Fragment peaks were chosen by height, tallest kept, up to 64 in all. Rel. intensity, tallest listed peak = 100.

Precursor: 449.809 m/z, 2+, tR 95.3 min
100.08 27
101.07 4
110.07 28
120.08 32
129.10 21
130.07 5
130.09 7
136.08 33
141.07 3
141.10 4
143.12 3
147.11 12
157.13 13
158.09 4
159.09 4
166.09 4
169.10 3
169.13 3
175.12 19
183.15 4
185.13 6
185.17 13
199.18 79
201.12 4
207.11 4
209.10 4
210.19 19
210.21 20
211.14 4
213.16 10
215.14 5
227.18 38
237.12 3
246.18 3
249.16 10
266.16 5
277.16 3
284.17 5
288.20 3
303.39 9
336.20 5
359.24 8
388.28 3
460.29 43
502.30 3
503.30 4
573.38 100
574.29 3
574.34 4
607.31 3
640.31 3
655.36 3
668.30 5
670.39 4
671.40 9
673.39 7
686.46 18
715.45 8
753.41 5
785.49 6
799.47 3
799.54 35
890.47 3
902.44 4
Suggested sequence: VLILTLAR
Probability correct: 0.99
Elemental formula: C42H79N11O10
Matched intensity: 32%
Backbone bonds with an ion: 6 of 7
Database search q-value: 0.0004
Protein: Mediator of RNA polymerase II transcription subunit 23 (MED23, Q9W1X7)
Species: Drosophila melanogaster
Neutral mass: 897.603 Da
Order not shown by the fragments: L6-A7
Explained peaks: 573.38 -> y5, 460.29 -> y4, 799.54 -> y7, 175.12 -> y1, 686.46 -> y6, 185.17 -> a2, 213.16 -> b2, 359.24 -> y3, 158.09 -> y1-NH3

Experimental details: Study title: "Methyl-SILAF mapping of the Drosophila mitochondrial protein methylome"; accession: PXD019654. This sample is of Drosophila melanogaster origin. Larvae grown on holidic food with light or isotope-labelled serine; total larval proteins reduced, alkylated, trypsin-digested, desalted on C18; LC-MS/MS on Q Exactive HF. Enzyme used for proteolysis: trypsin. Fragmentation = HCD.